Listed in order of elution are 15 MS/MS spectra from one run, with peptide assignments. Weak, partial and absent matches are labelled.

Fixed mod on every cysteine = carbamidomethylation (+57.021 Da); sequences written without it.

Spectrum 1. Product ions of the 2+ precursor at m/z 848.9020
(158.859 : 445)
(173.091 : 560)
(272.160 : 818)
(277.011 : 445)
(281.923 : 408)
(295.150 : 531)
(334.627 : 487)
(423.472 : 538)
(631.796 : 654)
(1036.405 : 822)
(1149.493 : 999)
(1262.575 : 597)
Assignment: TAVYLIM[Oxidation]SH[Oxidation]DSSQGR (35%)
Assignments:
| m/z | ion |
|---|---|
| 1149.493 | y10 |
| 1036.405 | y9 |
| 272.160 | b3 |
| 631.796 | y11 2+ |
| 1262.575 | y11 |
| 173.091 | b2 |

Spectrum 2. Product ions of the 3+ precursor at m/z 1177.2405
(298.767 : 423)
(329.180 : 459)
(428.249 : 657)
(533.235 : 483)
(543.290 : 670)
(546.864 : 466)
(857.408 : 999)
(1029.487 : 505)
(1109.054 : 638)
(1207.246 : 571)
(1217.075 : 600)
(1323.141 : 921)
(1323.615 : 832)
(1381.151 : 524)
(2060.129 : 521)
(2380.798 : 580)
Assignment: ITNVNQTNGGVTNGTTAITQNEKVTN[Deamidated]GGAEPVDGR selected as M+1 (20%); or ITNVNQTN[Deamidated]GGVTNGTTAITQNEKVTNGGAEPVDGR selected as M+1 (15%); or ITNVNQTNGGVTN[Deamidated]GTTAITQNEKVTNGGAEPVDGR selected as M+1 (15%)
Assignments under the best match:
| m/z | ion |
|---|---|
| 857.408 | y9 |
| 543.290 | y5 |
| 428.249 | b4 |
| 329.180 | b3 |

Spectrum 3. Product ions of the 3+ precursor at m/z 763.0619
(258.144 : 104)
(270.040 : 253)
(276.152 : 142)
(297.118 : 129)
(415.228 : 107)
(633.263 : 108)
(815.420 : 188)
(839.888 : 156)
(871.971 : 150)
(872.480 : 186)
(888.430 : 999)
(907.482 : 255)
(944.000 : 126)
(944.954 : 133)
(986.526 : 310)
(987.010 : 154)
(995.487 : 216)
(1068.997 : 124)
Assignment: EGQSAAIDATAAQERVQQIATK selected as M+1 (60%)
Assignments:
| m/z | ion |
|---|---|
| 986.526 | y19 2+ |
| 907.482 | y17 2+ |
| 815.420 | y15 2+ |
| 872.480 | y16 2+ M+1 |
| 871.971 | y16 2+ |
| 297.118 | b3-H2O |

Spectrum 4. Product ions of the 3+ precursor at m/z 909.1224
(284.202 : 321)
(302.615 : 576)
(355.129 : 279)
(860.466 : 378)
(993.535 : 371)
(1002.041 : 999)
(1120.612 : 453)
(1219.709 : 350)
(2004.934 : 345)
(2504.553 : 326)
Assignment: SASTDSGDPSVGQTLTVQTLYRPTNK selected as M+2 (60%)
Assignments:
| m/z | ion |
|---|---|
| 1002.041 | y18 2+ |
| 1120.612 | y9 |
| 860.466 | y15 2+ |
| 993.535 | y18-NH3 2+ |

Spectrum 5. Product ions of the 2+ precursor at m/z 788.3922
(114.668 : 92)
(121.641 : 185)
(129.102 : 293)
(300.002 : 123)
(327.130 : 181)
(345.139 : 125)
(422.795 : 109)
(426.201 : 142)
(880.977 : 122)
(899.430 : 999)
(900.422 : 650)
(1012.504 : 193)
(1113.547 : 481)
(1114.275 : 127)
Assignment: SSTSVTIPETYFSR selected as M+1 (60%)
Assignments:
| m/z | ion |
|---|---|
| 899.430 | y7 |
| 1113.547 | y9 |
| 1012.504 | y8 |
| 345.139 | b4-H2O |

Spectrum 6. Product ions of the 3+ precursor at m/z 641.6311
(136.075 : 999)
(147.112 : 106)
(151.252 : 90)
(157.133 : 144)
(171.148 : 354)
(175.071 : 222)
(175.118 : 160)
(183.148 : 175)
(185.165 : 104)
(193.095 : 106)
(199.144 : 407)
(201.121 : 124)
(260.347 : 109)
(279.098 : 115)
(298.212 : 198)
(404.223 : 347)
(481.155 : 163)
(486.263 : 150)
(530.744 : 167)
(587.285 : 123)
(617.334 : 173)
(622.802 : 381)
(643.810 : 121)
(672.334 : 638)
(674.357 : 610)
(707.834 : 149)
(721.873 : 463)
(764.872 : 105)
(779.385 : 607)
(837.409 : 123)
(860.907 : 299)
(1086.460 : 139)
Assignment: unassigned

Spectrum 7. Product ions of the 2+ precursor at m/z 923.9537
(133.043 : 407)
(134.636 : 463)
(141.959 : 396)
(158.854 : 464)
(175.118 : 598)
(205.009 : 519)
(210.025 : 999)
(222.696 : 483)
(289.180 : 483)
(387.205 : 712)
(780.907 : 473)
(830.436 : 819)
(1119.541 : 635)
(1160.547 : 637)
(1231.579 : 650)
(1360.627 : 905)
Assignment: ILCVEATNDGLQLEDR selected as M+1 (90%)
Matched intensity: 49%
Assignments:
| m/z | ion |
|---|---|
| 1360.627 | y12 |
| 830.436 | y7 |
| 387.205 | b3 |
| 1231.579 | y11 |
| 1160.547 | y10 |
| 175.118 | y1 |
| 133.043 | immonium C(cam) |

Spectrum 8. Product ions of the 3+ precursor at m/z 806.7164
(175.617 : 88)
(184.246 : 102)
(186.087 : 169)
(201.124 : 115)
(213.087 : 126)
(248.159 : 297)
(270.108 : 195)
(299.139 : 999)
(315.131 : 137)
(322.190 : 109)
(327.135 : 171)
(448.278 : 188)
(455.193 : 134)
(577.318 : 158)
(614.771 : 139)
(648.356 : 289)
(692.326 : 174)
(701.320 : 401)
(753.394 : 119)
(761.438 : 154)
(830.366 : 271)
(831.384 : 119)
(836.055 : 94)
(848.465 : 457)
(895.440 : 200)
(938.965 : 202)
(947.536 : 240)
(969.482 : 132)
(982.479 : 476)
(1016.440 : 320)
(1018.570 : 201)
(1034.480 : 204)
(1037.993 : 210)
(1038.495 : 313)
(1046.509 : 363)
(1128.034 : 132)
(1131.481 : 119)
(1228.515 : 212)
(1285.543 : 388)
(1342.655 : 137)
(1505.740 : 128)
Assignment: none found

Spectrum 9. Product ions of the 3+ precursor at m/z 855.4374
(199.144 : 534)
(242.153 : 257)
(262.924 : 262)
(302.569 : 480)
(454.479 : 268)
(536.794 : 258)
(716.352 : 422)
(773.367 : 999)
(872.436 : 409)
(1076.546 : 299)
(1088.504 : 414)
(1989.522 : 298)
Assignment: GM[Oxidation]VNLDKVVVVTGFSEVGPWGNSR selected as M+1 (50%); or GM[Oxidation]VN[Deamidated]LDKVVVVTGFSEVGPWGNSR (10%)
Deamidation and a 13C precursor both add about 1 Da.
Assignments under the best match:
| m/z | ion |
|---|---|
| 773.367 | y7 |
| 199.144 | internal-VV |
| 716.352 | y6 |
| 1088.504 | y10 |
| 872.436 | y8 |

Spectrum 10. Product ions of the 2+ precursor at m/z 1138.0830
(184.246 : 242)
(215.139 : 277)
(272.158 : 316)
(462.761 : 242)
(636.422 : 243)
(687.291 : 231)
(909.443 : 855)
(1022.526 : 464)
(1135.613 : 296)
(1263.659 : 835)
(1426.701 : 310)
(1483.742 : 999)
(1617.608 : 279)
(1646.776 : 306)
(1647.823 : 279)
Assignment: TIGLDQYGYGALLGEAAFTSAR selected as M+1 (90%)
Matched intensity: 65%
Assignments:
| m/z | ion |
|---|---|
| 1483.742 | y15 |
| 909.443 | y9 |
| 1263.659 | y13 |
| 1022.526 | y10 |
| 272.158 | b3 |
| 1135.613 | y11 |
| 215.139 | b2 |

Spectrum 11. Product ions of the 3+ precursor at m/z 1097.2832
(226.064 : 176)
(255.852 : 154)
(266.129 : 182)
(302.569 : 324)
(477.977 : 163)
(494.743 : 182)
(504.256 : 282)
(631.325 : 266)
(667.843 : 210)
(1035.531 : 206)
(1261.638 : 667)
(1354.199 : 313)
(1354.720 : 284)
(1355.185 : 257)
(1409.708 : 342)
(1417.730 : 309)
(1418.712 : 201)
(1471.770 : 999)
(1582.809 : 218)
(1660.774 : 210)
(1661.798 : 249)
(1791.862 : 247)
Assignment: ILDVLGPEVVKDIDVVIPIPETSTTSAAAVAR selected as M+1 (60%)
Assignments:
| m/z | ion |
|---|---|
| 1471.770 | y15 |
| 1261.638 | y13 |
| 631.325 | y13 2+ |
| 1035.531 | y11 |

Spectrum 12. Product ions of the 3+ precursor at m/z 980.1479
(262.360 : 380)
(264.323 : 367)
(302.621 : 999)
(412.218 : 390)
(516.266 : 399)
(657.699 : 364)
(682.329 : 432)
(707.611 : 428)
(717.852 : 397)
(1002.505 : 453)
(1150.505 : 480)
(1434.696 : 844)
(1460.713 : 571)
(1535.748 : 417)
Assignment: DLSDIAPSGGLFTQTPMANSELFEQIR selected as M+1 (60%)
Assignments:
| m/z | ion |
|---|---|
| 1434.696 | y12 |
| 1535.748 | y13 |
| 717.852 | y12 2+ |
| 412.218 | internal-PSGGL |

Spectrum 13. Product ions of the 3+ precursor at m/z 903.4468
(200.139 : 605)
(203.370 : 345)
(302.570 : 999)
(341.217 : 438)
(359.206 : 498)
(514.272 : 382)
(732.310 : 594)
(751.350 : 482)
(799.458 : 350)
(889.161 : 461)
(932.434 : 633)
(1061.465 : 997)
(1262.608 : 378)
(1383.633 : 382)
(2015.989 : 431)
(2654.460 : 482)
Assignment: NILQTSNLWFVESIESLEEDSPR selected as M+2 (50%); or NILQTSN[Deamidated]LWFVESIESLEEDSPR selected as M+1 (5%)
Deamidation and a 13C precursor both add about 1 Da.
Assignments under the best match:
| m/z | ion |
|---|---|
| 1061.465 | y9 |
| 932.434 | y8 |
| 200.139 | a2 |
| 732.310 | y6 |
| 359.206 | y3 |
| 341.217 | b3 |

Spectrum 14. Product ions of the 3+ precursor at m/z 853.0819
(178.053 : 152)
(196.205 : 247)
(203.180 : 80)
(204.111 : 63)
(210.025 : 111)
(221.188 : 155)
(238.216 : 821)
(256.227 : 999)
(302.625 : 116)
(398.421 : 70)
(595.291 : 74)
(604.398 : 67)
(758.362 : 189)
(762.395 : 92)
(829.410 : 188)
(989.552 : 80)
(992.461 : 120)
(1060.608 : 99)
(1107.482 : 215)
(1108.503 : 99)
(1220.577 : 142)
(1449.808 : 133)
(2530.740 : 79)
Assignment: FSSDLSPLMSSLALDYAYCIFR selected as M+1 (90%)
Matched intensity: 21%
Assignments:
| m/z | ion |
|---|---|
| 1107.482 | y8 |
| 758.362 | y5 |
| 829.410 | y6 |
| 1220.577 | y9 |
| 992.461 | y7 |
| 595.291 | y4 |

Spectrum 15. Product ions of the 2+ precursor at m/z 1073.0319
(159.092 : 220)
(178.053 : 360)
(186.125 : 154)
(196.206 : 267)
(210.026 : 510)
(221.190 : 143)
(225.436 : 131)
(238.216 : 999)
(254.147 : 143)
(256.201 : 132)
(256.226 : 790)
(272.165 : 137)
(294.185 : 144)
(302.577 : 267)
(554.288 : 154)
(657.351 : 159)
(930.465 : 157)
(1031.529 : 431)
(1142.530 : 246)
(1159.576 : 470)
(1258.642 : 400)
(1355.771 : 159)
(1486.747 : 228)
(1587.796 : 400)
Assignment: ANTGDVTN[Deamidated]LVQTLCSYLFK (90%)
Matched intensity: 37%
Assignments:
| m/z | ion |
|---|---|
| 1159.576 | y9 |
| 1031.529 | y8 |
| 1258.642 | y10 |
| 1587.796 | y13 |
| 1142.530 | y9-NH3 |
| 1486.747 | y12 |
| 657.351 | y5 |
| 930.465 | y7 |
| 294.185 | y2 |

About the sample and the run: Taxonomy: Aspergillus brasiliensis CBS 101740. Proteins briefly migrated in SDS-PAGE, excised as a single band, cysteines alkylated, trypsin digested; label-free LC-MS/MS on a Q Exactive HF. Sample details: strain: CBS 101740; material: conidia; treatment: untreated control; dose: 0 J/cm2. The sample was digested using trypsin. Measured on Q Exactive HF.